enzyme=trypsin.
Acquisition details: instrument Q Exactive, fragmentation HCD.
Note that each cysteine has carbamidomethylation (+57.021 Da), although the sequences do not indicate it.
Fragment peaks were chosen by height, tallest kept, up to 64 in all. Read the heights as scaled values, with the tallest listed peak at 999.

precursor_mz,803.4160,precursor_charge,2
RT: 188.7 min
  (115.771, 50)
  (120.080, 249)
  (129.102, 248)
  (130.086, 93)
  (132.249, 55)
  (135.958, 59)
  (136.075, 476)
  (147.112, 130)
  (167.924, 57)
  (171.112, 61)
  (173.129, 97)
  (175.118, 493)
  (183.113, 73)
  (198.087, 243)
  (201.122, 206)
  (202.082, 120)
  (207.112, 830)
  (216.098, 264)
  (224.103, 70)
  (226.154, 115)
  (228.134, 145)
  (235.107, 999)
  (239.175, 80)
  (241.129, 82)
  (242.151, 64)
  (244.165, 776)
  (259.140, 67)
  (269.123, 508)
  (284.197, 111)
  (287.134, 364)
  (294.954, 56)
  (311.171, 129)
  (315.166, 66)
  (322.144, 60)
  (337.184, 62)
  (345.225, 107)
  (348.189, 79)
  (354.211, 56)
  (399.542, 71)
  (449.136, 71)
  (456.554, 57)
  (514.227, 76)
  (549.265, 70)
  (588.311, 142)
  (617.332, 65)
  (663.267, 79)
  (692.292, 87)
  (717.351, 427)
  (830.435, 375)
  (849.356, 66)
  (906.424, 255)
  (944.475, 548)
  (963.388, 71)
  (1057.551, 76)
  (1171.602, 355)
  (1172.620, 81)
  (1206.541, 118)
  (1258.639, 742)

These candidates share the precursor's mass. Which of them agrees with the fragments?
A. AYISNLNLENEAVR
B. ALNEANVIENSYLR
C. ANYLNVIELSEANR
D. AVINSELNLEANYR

The answer is AYISNLNLENEAVR, option A. The counts of b and y ions that match are 12 for A, 1 for B, 1 for C and 3 for D.

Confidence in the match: high
Peak labels:
136.075 immonium Y
171.112 int(AV)
173.129 int(IS-CO)
175.118 y1
183.113 int(IS-H2O)
201.122 int(IS)
202.082 int(SN)
207.112 a2
228.134 int(NL)
235.107 b2
315.166 int(ISN)
345.225 y3
348.189 b3
549.265 b5
588.311 y5
717.351 y6
830.435 y7
944.475 y8
1057.551 y9
1171.602 y10
1258.639 y11
Apparently also in the isolation window: GASAINWTIM(+15.99)EGDPK/2 at m/z 803.38, with y1 147.112, b3 216.098, y2 244.165, b4 287.134, y6 692.292, y8 906.424, y10 1206.541